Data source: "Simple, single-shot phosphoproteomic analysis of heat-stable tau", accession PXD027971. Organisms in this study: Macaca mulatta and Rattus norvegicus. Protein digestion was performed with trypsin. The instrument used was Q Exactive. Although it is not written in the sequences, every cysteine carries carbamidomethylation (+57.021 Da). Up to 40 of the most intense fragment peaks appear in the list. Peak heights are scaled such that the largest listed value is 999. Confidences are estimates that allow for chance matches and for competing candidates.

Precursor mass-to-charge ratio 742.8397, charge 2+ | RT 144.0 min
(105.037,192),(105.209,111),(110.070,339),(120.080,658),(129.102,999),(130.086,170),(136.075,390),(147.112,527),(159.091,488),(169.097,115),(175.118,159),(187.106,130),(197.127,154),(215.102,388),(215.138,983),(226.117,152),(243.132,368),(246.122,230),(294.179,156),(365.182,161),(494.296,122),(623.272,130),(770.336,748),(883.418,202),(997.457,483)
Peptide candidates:
- VDSWNLFEESMK 99%
Chemical formula: C66H97N15O22S
Precursor error: -0.3 ppm
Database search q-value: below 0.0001
Observed mass: 1483.665 Da
Residues the ladder does not order: V1-D2, S3-W4, S10-M11
Interpreted peaks:
(105.037,192) <none>,(105.209,111) <none>,(110.070,339) <none>,(120.080,658) <immonium F>,(129.102,999) <y1-H2O>,(130.086,170) <y1-NH3>,(136.075,390) <none>,(147.112,527) <y1>,(159.091,488) <immonium W>,(169.097,115) <none>,(175.118,159) <none>,(187.106,130) <a2>,(197.127,154) <none>,(215.102,388) <b2>,(215.138,983) <none>,(226.117,152) <none>,(243.132,368) <none>,(246.122,230) <none>,(294.179,156) <none>,(365.182,161) <y3>,(494.296,122) <none>,(623.272,130) <y5>,(770.336,748) <y6>,(883.418,202) <y7>,(997.457,483) <y8>